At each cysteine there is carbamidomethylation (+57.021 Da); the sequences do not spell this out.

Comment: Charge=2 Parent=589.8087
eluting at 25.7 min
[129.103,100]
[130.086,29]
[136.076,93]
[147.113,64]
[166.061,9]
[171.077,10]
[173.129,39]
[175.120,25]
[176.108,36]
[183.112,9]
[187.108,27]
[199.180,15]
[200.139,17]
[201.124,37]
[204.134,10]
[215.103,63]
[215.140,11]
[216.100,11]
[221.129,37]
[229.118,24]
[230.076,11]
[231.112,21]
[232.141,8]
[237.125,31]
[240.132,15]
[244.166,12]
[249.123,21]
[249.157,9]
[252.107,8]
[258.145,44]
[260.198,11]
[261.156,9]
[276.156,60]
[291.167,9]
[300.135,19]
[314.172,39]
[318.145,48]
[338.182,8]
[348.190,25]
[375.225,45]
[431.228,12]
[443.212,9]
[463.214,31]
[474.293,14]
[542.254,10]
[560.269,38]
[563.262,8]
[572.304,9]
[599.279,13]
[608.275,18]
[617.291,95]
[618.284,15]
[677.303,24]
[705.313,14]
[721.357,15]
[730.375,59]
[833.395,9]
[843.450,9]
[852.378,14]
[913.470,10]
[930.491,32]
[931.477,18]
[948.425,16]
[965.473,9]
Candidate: FTSIIGPN[Deamidated]GSGK (98%)
Modified residues: deamidation on N8 | Calculated monoisotopic mass: 1177.5979 Da | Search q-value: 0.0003 | Order not fixed by the main ion series: F1-T2
Fragment ions:
- y1-H2O, 129.103
- y1-NH3, 130.086
- y1, 147.113
- y2-NH3, 187.108
- y2, 204.134
- a2, 221.129
- b2-H2O, 231.112
- b2, 249.123
- y3, 291.167
- b3-H2O, 318.145
- y4, 348.190
- b4-H2O, 431.228
- y5, 463.214
- y6-H2O, 542.254
- y6, 560.269
- y7-H2O, 599.279
- y7, 617.291
- y8, 730.375
- y9, 843.450
- y10-NH3, 913.470
- y10, 930.491

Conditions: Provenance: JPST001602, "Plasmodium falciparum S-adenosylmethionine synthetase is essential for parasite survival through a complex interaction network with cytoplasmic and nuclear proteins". Proteins were cut into peptides with trypsin. The experiment used HCD for fragmentation.